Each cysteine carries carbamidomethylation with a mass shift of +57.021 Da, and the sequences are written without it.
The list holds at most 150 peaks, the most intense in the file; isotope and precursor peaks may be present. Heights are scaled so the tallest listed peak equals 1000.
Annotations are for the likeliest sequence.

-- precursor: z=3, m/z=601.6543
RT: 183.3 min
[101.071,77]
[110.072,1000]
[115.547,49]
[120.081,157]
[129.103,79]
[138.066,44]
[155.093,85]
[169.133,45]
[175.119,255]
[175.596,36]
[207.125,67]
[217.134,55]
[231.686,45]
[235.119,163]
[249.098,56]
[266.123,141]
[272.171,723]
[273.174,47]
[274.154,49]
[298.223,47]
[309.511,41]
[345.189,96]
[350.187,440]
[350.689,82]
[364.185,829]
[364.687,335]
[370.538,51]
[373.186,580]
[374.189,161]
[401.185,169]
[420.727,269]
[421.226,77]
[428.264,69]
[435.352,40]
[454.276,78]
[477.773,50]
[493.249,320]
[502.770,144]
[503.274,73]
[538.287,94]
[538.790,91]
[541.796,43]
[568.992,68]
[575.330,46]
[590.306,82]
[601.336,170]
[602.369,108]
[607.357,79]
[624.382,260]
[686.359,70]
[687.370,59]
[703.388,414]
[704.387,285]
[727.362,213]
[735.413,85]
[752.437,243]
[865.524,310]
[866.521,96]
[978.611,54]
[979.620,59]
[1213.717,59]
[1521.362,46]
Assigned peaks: y1 +R = 175.119; y2 +P = 272.171; b2 +HQ = 266.123; b4 +QV = 493.249; b5 +P = 590.306; b6 +H = 727.362; b6^2 = 364.185; b7^2 +I = 420.727; y4-H3PO4 = 454.276; y6-H3PO4 = 624.382; y7-H3PO4 = 752.437; y8-H3PO4 = 865.524; y9-H3PO4 = 978.611; b2-NH3 = 249.098; parent-H3PO4^3 = 568.992; internal PH-CO = 207.125; internal PH = 235.119; Imm-Q = 101.071; Imm-H = 110.072; y2 M+1 = 273.174; b6^2 M+1 = 364.687; b7^2 M+1 = 421.226; y8-H3PO4 M+1 = 866.521; y9-H3PO4 M+1 = 979.620
Plausible peptides:
1) HQQVPHILQGLLS(ph)PR, 99%
Bond coverage: 7 of 14; Protein match: Serine/threonine-protein kinase SIK3 (SIK3, Q9Y2K2); Position in protein: 962-976; Protein's organism: Homo sapiens; Order taken from the database: H1-Q2, Q3-V4, L8-S13

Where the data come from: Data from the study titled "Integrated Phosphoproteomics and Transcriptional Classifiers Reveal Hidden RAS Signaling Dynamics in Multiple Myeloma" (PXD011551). The specimen is from Homo sapiens. Conditions of this sample: health: multiple myeloma; strain: MM.1S; extract: phosphopeptide enrichment (Fe3+-IMAC). Digestion was done with trypsin. Mass spectrometer Q Exactive Plus, fragmentation HCD.